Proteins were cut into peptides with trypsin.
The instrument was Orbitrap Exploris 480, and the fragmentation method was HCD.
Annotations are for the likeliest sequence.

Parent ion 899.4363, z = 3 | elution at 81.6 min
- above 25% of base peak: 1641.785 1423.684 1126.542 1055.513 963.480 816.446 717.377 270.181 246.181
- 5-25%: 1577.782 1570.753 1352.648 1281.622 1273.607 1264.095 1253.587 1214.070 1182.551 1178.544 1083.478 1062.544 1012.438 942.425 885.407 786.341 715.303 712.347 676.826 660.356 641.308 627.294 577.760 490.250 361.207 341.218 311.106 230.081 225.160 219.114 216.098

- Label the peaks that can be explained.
  246.181 y(2), 361.207 y(3), 490.250 y(4), 660.356 y(6), 717.377 y(7), 816.446 y(8), 963.480 y(9), 1126.542 y(10), 1273.607 y(11), 1641.785 y(15), 1178.544 y(21)^2, 1214.070 y(22)^2, 270.181 b(3), 341.218 b(4), 942.425 b(9), 1055.513 b(10), 641.308 b(12)^2, 1352.648 b(13), 676.826 b(13)^2, 1423.684 b(14), 712.347 b(14)^2, 1570.753 b(15), 1062.544 y(10)-CH4SO, 1577.782 y(15)-CH4SO, 219.114 int(AF), 311.106 int(YM[+15.9949])

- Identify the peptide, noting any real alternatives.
  AVVAGEYDHLPEAAFYM[+15.9949]VGGIEDVK (high, 99%)

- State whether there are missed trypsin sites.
  No.

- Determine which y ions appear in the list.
  y2, y3, y4, y6, y7, y8, y9, y10, y11, y15, y21 and y22.

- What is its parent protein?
  ATP synthase subunit beta (atpD, A1B8P0), residues 439 to 463.

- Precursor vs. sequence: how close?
  By calculation the m/z is 899.4353, which means an error of +1.1 ppm.